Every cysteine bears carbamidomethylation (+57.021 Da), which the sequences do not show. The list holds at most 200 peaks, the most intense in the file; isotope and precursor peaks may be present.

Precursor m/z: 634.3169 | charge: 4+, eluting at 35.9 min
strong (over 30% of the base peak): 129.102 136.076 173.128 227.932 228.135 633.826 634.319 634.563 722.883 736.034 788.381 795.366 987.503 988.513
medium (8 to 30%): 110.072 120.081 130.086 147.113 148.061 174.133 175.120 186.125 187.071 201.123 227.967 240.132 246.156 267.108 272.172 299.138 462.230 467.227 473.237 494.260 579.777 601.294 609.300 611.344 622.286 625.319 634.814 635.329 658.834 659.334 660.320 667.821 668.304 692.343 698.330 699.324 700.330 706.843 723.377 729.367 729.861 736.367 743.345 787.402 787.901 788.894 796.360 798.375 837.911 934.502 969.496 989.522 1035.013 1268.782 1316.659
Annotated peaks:
- 147.113: y1
- 473.237: y3
- 987.503: y7
- 494.260: y7 2+
- 1316.659: y10
- 658.834: y10 2+
- 722.883: y11 2+
- 787.402: y12 2+
- 201.123: b2
- 467.227: b4
- 798.375: b7
- 129.102: y1-H2O
- 130.086: y1-NH3
- 173.128: a2
- 110.072: imm. H
- 120.081: imm. F
- 136.076: imm. Y
- 174.133: a2 isotope
- 659.334: y10 2+ isotope
- 787.901: y12 2+ isotope
- 988.513: y7 isotope
- 989.522: y7 2nd isotope
Likeliest peptide: TVEHMTVYEKESIPNRFYYK [0.99]
Formula: C116H172N28O34S
Calculated monoisotopic mass: 2533.2311 Da
Error: +2.9 ppm
Bonds covered: 9 of 19
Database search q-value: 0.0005
Species: Mus musculus
Neutral mass: 2533.238 Da

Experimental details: The study covers Mus musculus and Heterocephalus glaber. Sample conditions: extract: in-gel tryptic digest. The enzyme used for digestion was trypsin. Instrument and fragmentation method: Orbitrap Exploris 480, HCD.